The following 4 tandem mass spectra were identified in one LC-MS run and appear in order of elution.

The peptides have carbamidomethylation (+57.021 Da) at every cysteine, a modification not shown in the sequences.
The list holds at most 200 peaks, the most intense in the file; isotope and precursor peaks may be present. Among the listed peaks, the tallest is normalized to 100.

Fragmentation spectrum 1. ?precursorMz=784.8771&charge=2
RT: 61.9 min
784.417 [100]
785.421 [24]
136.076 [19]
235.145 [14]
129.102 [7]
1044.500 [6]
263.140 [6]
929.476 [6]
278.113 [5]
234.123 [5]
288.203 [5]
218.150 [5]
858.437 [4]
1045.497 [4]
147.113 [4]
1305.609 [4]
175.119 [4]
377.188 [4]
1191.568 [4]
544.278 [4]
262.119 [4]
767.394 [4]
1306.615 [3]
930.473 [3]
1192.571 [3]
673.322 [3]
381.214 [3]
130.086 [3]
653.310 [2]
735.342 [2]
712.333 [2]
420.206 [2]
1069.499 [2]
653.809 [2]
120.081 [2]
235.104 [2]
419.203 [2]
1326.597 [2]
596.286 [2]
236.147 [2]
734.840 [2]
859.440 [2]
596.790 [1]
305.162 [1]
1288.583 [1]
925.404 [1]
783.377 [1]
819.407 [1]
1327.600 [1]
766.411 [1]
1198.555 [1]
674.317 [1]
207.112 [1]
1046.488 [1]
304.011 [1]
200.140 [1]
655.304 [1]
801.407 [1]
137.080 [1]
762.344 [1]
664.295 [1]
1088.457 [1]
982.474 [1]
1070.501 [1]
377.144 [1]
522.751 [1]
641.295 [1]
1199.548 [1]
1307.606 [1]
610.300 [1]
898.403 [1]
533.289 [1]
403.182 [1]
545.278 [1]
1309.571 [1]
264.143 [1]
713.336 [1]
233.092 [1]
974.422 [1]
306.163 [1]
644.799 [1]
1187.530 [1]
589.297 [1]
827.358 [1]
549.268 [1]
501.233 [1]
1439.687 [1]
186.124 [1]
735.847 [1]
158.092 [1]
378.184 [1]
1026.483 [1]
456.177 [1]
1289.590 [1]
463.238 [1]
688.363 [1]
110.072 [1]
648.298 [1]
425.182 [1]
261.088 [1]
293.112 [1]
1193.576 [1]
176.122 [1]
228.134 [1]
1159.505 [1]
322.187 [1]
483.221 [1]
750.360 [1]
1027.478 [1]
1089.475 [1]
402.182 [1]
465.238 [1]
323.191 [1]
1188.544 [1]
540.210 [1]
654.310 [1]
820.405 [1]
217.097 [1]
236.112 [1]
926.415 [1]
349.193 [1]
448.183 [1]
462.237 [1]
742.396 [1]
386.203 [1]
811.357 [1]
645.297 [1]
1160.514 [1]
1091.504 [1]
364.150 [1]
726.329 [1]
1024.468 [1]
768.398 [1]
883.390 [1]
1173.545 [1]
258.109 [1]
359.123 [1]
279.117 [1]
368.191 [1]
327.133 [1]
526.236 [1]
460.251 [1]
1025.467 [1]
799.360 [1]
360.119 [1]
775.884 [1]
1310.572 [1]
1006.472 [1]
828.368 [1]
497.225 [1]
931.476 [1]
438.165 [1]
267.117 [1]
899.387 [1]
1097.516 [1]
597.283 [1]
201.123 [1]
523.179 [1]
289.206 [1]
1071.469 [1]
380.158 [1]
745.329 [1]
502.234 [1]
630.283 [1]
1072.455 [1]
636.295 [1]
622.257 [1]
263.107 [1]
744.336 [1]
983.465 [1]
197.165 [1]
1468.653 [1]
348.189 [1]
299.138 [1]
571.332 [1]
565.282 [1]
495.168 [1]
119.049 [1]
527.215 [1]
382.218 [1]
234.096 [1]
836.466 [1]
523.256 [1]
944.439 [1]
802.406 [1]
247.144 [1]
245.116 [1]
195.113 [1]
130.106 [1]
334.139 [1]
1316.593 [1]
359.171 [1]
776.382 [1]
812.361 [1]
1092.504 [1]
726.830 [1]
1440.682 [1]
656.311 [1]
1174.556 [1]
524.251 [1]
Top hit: VYNFDAGKEYYAK via the M+1 peak
Certainty: 99%
Measured neutral mass: 1567.740 Da (M+1 peak)
Interpreted peaks:
ion	m/z
y1	147.113
y2	218.150
y3	381.214
y4	544.278
y5	673.322
y6	801.407
y7	858.437
y8	929.476
y8²⁺	465.238
y9	1044.500
y9²⁺	522.751
y10	1191.568
y10²⁺	596.286
y11	1305.609
y11²⁺	653.310
y12²⁺	734.840
b2	263.140
b3	377.188
b4	524.251
b9	1024.468
b10	1187.530
y1-H2O	129.102
y1-NH3	130.086
y2-H2O	200.140
y2-NH3	201.123
y5-H2O	655.304
y9-H2O	1026.483
y10-H2O	1173.545
y11-NH3	1288.583
y11-NH3²⁺	644.799
y12-NH3²⁺	726.329
b3-H2O	359.171
b5-NH3	622.257
b9-H2O	1006.472
a2	235.145
a3	349.193
internal GK	186.124
internal NF-CO	234.123
internal NF	262.119
internal YN	278.113
internal EY	293.112
internal YY-CO	299.138
internal YY	327.133
internal FDA	334.139
internal NFD	377.144
internal AGKE	386.203
internal YNF	425.182
internal EYY-H2O	438.165
internal NFDA	448.183
internal EYY	456.177
internal EYYA	527.215
internal YNFD	540.210
imm. F	120.081
imm. Y	136.076
y1-H2O 13C	130.106
imm. Y 13C	137.080
a2 13C	236.147
b2 13C	264.143
internal YN 13C	279.117
y3 13C	382.218
y9²⁺ 13C	523.256
y4 13C	545.278
y10²⁺ 13C	596.790
y11-NH3²⁺ 13C	645.297
y11²⁺ 13C	653.809
y11²⁺ 13C2	654.310
y5-H2O 13C	656.311
y12-NH3²⁺ 13C	726.830
y12²⁺ 13C	735.342
y12²⁺ 13C2	735.847
y6 13C	802.406
y7 13C	859.440
y8 13C	930.473
y8 13C2	931.476
b9 13C	1025.467
y9-H2O 13C	1027.478
y9 13C	1045.497
y10-H2O 13C	1174.556
y10 13C	1192.571
y10 13C2	1193.576
y11-NH3 13C	1289.590
y11 13C	1306.615

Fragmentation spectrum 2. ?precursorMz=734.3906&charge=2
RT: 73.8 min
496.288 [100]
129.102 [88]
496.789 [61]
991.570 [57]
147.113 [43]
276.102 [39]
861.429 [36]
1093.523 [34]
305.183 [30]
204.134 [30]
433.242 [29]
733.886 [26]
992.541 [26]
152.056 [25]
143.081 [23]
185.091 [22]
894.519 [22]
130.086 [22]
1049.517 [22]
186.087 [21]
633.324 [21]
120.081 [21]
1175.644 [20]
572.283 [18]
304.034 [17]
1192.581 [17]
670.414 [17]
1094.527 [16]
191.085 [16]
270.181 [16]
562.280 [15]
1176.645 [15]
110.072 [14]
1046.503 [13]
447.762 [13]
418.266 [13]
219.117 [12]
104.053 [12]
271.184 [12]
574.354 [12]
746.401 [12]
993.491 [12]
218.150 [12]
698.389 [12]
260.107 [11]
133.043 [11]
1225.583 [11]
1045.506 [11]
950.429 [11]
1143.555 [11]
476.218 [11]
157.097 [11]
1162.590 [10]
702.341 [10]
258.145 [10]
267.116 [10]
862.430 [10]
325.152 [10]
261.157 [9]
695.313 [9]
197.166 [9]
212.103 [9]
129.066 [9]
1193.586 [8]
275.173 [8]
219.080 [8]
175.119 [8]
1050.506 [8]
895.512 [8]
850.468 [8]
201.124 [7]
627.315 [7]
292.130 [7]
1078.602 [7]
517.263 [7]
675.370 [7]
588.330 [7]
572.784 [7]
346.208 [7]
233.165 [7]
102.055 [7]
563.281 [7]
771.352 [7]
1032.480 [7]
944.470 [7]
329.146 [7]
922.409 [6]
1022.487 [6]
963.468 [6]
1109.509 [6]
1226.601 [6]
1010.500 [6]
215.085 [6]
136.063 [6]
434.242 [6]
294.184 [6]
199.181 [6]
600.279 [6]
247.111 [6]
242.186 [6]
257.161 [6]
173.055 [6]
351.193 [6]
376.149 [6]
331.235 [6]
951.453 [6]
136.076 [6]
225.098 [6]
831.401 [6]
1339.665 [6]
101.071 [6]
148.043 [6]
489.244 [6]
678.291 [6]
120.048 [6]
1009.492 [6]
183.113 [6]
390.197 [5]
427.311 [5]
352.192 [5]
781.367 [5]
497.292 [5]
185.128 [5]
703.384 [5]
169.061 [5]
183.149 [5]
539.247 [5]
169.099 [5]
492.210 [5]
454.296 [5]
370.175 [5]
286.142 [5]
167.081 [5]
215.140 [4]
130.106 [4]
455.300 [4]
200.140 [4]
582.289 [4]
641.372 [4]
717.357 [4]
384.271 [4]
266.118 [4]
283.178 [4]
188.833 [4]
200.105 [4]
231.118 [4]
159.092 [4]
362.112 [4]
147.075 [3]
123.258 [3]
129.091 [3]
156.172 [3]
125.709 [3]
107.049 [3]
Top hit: KLTNCFEGVLTGK via the M+1 peak
Certainty: 99%
From protein: Glutamate dehydrogenase (gdhA, A0AAI8MPV1)
Measured neutral mass: 1466.767 Da (M+1 peak)
Interpreted peaks:
ion	m/z
y1	147.113
y2	204.134
y3	305.183
y4	418.266
y6	574.354
y8	850.468
y9	1010.500
y11	1225.583
b2	242.186
b8	950.429
b9	1049.517
b10	1162.590
y1-H2O	129.102
y1-NH3	130.086
b5-NH3	600.279
b9-NH3	1032.480
prec²⁺	733.886
imm. E	102.055
imm. F	120.081
imm. C(cam)	133.043
y1-H2O 13C	130.106

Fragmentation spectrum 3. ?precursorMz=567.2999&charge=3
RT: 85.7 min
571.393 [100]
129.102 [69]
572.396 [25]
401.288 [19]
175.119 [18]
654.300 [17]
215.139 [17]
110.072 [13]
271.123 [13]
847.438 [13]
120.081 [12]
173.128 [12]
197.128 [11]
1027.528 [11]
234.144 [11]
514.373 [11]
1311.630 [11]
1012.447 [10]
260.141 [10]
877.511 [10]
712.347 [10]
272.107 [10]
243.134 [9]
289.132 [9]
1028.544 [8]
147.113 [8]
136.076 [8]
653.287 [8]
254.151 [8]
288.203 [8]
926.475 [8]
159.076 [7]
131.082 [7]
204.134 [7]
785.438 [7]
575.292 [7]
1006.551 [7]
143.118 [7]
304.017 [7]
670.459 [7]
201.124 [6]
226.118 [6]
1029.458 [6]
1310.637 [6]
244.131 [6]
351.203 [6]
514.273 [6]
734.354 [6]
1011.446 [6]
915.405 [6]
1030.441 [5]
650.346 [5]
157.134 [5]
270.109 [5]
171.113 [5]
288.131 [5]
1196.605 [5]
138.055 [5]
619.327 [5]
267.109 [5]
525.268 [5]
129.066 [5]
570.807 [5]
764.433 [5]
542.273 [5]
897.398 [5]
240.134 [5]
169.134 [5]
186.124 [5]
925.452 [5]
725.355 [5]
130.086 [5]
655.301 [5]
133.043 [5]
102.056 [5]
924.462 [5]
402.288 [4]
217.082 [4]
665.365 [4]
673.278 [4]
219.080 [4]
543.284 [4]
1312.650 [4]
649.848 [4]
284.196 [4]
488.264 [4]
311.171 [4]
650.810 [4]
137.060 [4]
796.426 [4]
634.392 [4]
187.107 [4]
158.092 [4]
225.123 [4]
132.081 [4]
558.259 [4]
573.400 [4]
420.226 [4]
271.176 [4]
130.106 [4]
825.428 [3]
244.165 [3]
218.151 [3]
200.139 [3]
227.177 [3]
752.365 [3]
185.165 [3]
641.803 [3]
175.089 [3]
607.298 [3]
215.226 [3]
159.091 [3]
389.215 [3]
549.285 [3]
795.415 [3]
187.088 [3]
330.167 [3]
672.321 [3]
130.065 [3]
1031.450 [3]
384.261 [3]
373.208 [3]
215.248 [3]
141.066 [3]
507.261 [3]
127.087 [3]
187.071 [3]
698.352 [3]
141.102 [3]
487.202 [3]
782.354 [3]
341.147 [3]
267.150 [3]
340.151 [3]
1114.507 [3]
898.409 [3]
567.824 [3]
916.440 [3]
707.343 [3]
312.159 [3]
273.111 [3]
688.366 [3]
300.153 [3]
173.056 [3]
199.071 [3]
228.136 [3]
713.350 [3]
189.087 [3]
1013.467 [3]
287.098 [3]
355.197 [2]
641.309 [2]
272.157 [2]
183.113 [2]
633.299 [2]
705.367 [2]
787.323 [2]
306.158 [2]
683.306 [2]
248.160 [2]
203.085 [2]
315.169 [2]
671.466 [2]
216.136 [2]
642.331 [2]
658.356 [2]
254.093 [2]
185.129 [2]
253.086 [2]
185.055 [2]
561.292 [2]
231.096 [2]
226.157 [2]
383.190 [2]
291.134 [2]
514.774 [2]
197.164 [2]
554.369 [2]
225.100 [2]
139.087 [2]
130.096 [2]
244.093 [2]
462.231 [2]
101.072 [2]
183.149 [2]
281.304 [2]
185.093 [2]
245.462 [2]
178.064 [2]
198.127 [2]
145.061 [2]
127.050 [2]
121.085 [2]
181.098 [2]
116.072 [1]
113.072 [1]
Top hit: ASLESAITTLHSHFGK via the M+1 peak
Certainty: 99%
From protein: Flagellin modification protein A (HCBAA847_1173, A0AAI8MMS7)
Measured neutral mass: 1698.878 Da (M+1 peak)
Interpreted peaks:
ion	m/z
y1	147.113
y2	204.134
y3	351.203
y4	488.264
y5	575.292
y6	712.347
y7	825.428
y8	926.475
y9	1027.528
y9²⁺	514.273
y10²⁺	570.807
y12²⁺	649.848
y15³⁺	543.284
b2	159.076
b3	272.157
y1-H2O	129.102
y1-NH3	130.086
y2-H2O	186.124
y2-NH3	187.107
y5-NH3	558.259
y13-H2O²⁺	705.367
b2-H2O	141.066
b3-H2O	254.151
b4-H2O	383.190
a2	131.082
a3	244.165
prec-NH3³⁺	561.292
imm. E	102.056
imm. H	110.072
imm. F	120.081
imm. F 13C	121.085
y9²⁺ 13C	514.774
y12²⁺ 13C	650.346
y6 13C	713.350

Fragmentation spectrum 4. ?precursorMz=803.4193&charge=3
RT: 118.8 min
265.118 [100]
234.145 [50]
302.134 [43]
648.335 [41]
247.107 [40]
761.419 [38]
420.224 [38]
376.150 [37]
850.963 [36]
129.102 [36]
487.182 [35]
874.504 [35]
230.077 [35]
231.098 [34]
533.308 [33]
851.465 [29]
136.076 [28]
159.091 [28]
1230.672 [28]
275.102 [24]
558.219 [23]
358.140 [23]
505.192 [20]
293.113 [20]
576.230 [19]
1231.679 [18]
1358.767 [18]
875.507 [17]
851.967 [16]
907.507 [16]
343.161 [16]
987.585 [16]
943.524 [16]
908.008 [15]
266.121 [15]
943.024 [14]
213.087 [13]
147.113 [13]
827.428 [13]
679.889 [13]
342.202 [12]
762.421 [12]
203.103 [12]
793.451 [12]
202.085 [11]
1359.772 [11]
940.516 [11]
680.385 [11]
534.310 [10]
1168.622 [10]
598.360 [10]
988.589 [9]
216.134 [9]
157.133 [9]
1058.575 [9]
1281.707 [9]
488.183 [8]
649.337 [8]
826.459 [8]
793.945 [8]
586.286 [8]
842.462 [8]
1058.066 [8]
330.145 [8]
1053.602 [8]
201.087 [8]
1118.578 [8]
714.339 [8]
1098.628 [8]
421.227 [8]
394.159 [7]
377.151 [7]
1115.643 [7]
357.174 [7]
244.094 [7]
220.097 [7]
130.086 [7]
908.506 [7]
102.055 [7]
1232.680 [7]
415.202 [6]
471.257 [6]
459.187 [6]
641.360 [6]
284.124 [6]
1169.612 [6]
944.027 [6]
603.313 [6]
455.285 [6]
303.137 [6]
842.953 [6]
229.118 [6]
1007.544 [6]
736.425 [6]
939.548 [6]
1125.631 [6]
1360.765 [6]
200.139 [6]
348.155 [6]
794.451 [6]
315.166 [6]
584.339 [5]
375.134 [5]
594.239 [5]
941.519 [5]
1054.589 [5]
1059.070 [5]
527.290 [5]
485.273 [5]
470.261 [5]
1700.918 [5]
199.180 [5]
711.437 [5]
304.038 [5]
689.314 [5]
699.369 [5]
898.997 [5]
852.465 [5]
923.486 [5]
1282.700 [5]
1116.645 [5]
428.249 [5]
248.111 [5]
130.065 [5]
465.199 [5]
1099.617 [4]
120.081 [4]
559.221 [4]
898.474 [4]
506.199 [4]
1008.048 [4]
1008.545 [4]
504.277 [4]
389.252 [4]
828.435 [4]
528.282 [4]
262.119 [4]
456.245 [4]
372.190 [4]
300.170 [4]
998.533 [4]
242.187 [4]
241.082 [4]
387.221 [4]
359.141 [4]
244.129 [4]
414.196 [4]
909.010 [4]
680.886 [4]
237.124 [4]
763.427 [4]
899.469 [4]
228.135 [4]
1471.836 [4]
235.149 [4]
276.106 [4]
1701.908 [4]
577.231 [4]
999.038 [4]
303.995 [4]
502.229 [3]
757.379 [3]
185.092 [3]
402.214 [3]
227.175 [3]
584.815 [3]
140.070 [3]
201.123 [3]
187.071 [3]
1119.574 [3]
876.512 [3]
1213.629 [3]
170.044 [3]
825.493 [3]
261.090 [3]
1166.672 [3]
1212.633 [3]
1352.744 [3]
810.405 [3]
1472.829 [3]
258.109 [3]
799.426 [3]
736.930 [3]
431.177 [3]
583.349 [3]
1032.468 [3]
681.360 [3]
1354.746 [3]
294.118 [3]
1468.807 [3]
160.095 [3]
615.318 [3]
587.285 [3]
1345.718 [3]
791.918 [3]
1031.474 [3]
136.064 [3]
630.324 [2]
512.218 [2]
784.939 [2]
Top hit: EYTEAIN(deam)NIKDQLLIDLWSK via the M+1 peak
Certainty: 85%
Measured neutral mass: 2407.236 Da (M+1 peak)
Interpreted peaks:
ion	m/z
y1	147.113
y2	234.145
y3	420.224
y4	533.308
y5	648.335
y6	761.419
y7	874.504
y8	987.585
y9	1115.643
y10	1230.672
y11	1358.767
y11²⁺	679.889
y12²⁺	736.425
y13²⁺	793.451
y14	1700.918
y14²⁺	850.963
y15²⁺	907.507
y16²⁺	943.024
y17²⁺	1007.544
y18²⁺	1058.066
b2	293.113
b3	394.159
b5	594.239
y1-H2O	129.102
y1-NH3	130.086
y2-H2O	216.134
y3-H2O	402.214
y5-H2O	630.324
y9-NH3	1098.628
y13-NH3²⁺	784.939
y15-NH3²⁺	898.997
y17-H2O²⁺	998.533
b2-H2O	275.102
b3-H2O	376.150
b4-H2O	505.192
b5-H2O	576.230
b6-H2O	689.314
b9-H2O	1031.474
a1	102.055
a2	265.118
internal LL-CO	199.180
internal NI-CO	200.139
internal EA	201.087
internal IN(deam)-CO	201.123
internal TE-CO	203.103
internal TE-H2O	213.087
internal LL	227.175
internal NI	228.135
internal IN(deam)	229.118
internal N(deam)N	230.077
internal TE	231.098
internal IK	242.187
internal DQ	244.094
internal KD	244.129
internal TEA-H2O	284.124
internal LW	300.170
internal TEA	302.134
internal LID	342.202
internal IN(deam)N	343.161
internal DQL	357.174
internal KDQ	372.190
internal AIN(deam)N	414.196
internal LLID	455.285
internal IN(deam)NI	456.245
internal YTEA	465.199
internal DQLL	470.261
internal N(deam)NIK	471.257
internal IKDQ	485.273
internal DLWS	502.229
internal IDLW	528.282
imm. Y	136.076
imm. W	159.091
imm. W 13C	160.095
y2 13C	235.149
a2 13C	266.121
b2-H2O 13C	276.106
b2 13C	294.118
internal TEA 13C	303.137
b3-H2O 13C	377.151
y3 13C	421.227
b4-H2O 13C	506.199
y4 13C	534.310
b5-H2O 13C	577.231
y5 13C	649.337
y11²⁺ 13C	680.385
y11²⁺ 13C2	680.886
y12²⁺ 13C	736.930
y6 13C	762.421
y6 13C2	763.427
y14²⁺ 13C	851.465
y14²⁺ 13C2	851.967
y14²⁺ 13C3	852.465
y7 13C	875.507
y7 13C2	876.512
y15²⁺ 13C	908.008
y15²⁺ 13C2	908.506
y15²⁺ 13C3	909.010
y16²⁺ 13C	943.524
y16²⁺ 13C2	944.027
y8 13C	988.589
y17-H2O²⁺ 13C	999.038
y17²⁺ 13C	1008.048
y17²⁺ 13C2	1008.545
y18²⁺ 13C	1058.575
y18²⁺ 13C2	1059.070
y9 13C	1116.645
y10 13C	1231.679
y10 13C2	1232.680
y11 13C	1359.772
y11 13C2	1360.765
y14 13C	1701.908

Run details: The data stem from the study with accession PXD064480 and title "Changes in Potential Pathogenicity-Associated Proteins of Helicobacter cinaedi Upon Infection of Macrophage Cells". The origin of the sample is Helicobacter cinaedi CCUG 18818 = ATCC BAA-847. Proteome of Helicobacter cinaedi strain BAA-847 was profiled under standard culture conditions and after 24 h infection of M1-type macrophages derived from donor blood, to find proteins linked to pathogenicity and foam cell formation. The sample: strain: ATCC BAA-847. Enzymatic digestion was performed using trypsin. MS/MS acquired on Q Exactive HF.